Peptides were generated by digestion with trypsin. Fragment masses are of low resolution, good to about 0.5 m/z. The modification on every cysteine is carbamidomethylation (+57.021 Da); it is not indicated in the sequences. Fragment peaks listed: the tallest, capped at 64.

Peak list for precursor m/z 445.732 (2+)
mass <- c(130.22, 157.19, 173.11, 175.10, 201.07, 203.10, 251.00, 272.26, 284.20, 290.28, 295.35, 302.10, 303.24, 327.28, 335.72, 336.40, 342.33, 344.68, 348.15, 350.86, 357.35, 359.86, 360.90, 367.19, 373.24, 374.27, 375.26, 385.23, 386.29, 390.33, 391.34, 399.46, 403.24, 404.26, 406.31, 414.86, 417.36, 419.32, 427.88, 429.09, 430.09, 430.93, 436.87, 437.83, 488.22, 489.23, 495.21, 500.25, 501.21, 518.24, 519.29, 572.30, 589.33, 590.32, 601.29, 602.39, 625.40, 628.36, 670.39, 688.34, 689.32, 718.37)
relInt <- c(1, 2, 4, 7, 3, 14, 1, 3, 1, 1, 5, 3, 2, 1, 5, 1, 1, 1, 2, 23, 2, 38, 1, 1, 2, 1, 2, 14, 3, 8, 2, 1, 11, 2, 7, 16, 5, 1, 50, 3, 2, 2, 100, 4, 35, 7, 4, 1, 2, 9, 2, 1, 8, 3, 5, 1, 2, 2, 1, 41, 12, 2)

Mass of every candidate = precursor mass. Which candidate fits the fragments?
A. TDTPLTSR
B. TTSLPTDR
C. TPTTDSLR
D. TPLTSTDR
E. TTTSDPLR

Choice B, TTSLPTDR. How many b and y ions match? 2 for A, 10 for B, 2 for C, 5 for D and 8 for E.

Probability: 99%
Labelled peaks: 157.19 (y1-H2O), 203.10 (b2), 373.24 (y3-H2O), 385.23 (b4-H2O), 386.29 (b4-H2O isotope), 403.24 (b4), 404.26 (b4 isotope), 436.87 (precursor-H2O²⁺), 488.22 (y4), 489.23 (y4 isotope), 688.34 (y6), 689.32 (y6 isotope)